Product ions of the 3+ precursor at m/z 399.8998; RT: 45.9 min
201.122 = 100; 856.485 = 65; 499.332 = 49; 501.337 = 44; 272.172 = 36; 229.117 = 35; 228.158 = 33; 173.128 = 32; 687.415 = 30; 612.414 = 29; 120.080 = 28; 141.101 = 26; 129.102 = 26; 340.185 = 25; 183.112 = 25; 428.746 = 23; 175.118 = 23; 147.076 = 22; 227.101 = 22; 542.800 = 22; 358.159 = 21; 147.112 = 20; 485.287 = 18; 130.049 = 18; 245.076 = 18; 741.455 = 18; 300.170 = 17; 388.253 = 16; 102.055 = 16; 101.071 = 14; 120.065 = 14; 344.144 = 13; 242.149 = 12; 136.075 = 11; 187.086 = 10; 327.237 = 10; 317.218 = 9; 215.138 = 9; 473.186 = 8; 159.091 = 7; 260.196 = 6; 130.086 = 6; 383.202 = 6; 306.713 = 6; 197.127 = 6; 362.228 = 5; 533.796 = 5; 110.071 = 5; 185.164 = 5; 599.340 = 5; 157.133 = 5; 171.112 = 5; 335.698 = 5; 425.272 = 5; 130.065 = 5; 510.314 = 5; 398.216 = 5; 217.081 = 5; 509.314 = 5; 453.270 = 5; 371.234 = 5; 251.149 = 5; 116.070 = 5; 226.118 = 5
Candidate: LDIDELVKPR
Reliability: 0.99
PTMs: none; Elemental formula: C53H92N14O17; Precursor mass error: +0.9 ppm; Cleavages seen: 8 of 9; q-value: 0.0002; Protein match: Adenylate kinase 9-like (LOC116308064, A0A6P8JCG9); Residues: 432-441; Neutral mass: 1196.678 Da; Peptide ends: one end was not made by the enzyme
Annotated peaks: E immonium 102.055, y1 175.118, a2 201.122, DE-28 internal 217.081, b2 229.117, DE internal 245.076, y2 272.172, y5^2 306.713, DID internal 344.144, IDE internal 358.159, y6-18^2 362.228, y6^2 371.234, y7^2 428.746, DIDE internal 473.186, y8^2 485.287, y4 499.332, y9-18^2 533.796, y9^2 542.800, precursor^2 599.340, y5 612.414, y6 741.455, y7 856.485

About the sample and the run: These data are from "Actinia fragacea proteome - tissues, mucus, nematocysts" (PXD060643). The specimen is from Actinia fragacea. Recorded for this sample: extract: SDT buffer protein extract, trypsin digest. Digestion was done with trypsin. Tandem mass spectra were obtained on Q Exactive HF.